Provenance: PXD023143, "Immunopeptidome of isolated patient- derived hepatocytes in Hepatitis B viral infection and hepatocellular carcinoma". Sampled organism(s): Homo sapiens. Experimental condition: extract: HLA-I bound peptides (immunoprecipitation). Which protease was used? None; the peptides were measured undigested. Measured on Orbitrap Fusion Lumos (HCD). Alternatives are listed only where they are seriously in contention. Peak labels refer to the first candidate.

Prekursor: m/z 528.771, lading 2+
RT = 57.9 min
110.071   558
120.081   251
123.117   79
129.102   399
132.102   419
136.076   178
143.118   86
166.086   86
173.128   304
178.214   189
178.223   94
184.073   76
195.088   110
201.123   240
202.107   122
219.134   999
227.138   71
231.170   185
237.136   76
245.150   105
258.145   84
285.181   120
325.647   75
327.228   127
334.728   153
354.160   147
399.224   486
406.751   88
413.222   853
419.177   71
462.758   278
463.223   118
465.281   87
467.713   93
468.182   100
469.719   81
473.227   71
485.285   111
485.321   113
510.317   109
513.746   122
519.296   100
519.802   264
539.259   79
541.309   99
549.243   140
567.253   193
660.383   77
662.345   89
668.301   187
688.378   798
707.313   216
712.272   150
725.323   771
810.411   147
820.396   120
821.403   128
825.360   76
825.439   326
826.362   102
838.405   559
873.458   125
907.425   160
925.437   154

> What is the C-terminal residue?
Leucine or isoleucine (L/I).

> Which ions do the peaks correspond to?
y1 +L	132.102
y2 +S	219.134
b2 +GH	195.088
b5 +ADS	468.182
b6 +V	567.253
b7 +T	668.301
b8 +G	725.323
b9 +L	838.405
b10 +S	925.437
b10(2+)	463.223
y2-18	201.123
b6-18	549.243
b7-18(2+)	325.647
b8-18	707.313
b8-18(2+)	354.160
b9-18	820.396
b10-18	907.425
a6	539.259
a9	810.411
int. VTG	258.145
H immonium	110.071

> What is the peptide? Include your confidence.
GHADSVTGLSL
Certainty: near certain